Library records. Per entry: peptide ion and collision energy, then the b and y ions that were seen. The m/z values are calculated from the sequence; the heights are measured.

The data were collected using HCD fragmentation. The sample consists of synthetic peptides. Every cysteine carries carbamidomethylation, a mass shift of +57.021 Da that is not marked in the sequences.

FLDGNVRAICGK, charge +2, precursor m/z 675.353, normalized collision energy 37
147.113 22 y1
204.134 33 y2
261.160 19 b2
364.165 43 y3
376.187 6 b3
459.253 2 y8 2+
477.249 6 y4
487.764 27 y9 2+
545.277 10 y10 2+
547.251 2 b5
548.286 8 y5
601.819 15 y11 2+
646.320 2 b6
704.387 14 y6
802.421 12 b7
803.456 12 y7
873.458 12 b8
917.499 6 y8
974.520 59 y9
986.542 10 b9
1089.547 100 y10
1146.572 4 b10
1202.631 17 y11

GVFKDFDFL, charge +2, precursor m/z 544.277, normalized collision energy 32
132.102 93 y1
157.097 21 b2
279.170 35 y2
304.166 8 b3
432.261 4 b4
547.287 21 b5
694.356 21 b6
784.388 12 y6
809.383 100 b7
931.456 30 y7
956.451 17 b8

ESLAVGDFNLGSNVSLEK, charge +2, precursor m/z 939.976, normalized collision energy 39
147.113 30 y1
217.082 56 b2
276.155 34 y2
330.166 100 b3
389.239 26 y3
401.203 40 b4
476.271 88 y4
575.340 26 y5
689.383 18 y6
776.415 16 y7
833.436 60 y8
946.520 18 y9
1060.563 12 y10
1207.632 10 y11
1322.659 4 y12
1379.680 12 y13

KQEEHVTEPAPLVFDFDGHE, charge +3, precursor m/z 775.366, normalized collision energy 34
148.060 5 y1
257.161 4 b2
285.119 58 y2
326.656 28 b5 2+
342.141 59 y3
376.190 13 b6 2+
386.203 6 b3
426.714 26 b7 2+
457.168 39 y4
491.235 72 b8 2+
515.246 12 b4
539.762 57 b9 2+
575.280 58 b10 2+
588.272 43 y10 2+
604.236 54 y5
623.807 30 b11 2+
652.305 53 b5
672.317 5 y12 2+
680.349 16 b12 2+
719.263 72 y6
729.883 2 b13 2+
751.373 44 b6
852.421 14 b7
866.332 100 y7
965.400 68 y8
981.464 45 b8
1020.489 2 b18 2+
1078.484 23 y9
1149.553 47 b10
1175.537 41 y10
1246.574 3 y11
1343.627 8 y12
1359.690 2 b12

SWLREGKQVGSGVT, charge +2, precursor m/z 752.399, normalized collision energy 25
120.066 3 y1
274.119 19 b2
420.209 12 y5
493.264 4 b8 2+
519.277 7 y6
542.799 6 b9 2+
543.304 12 b4
571.309 9 b10 2+
614.825 10 b11 2+
615.844 6 y12 2+
643.336 19 b12 2+
647.336 7 y7
672.346 11 b5
692.870 100 b13 2+
729.368 6 b6
832.452 4 y9
857.463 15 b7
985.521 15 b8
1084.590 28 b9
1117.596 4 y11
1141.611 6 b10

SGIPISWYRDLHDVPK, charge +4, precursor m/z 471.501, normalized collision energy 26
145.061 3 b2
147.113 2 y1
244.166 24 y2
258.145 8 b3
343.234 7 y3
354.706 5 y6 2+
458.261 2 y4
472.574 2 y11 3+
510.268 2 y12 3+
542.619 100 y13 3+
571.801 2 y9 2+
664.841 4 y10 2+
708.357 57 y11 2+
764.899 15 y12 2+
813.425 5 y13 2+

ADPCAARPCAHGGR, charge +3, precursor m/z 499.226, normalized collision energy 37
175.119 6 y1
187.071 6 b2
232.140 4 y2
289.162 4 y3
377.674 4 y7 2+
426.221 3 y4
455.725 4 y8 2+
491.243 10 y9 2+
497.258 4 y5
526.762 46 y10 2+
606.777 100 y11 2+
655.304 37 y12 2+
657.289 2 y6
754.341 20 y7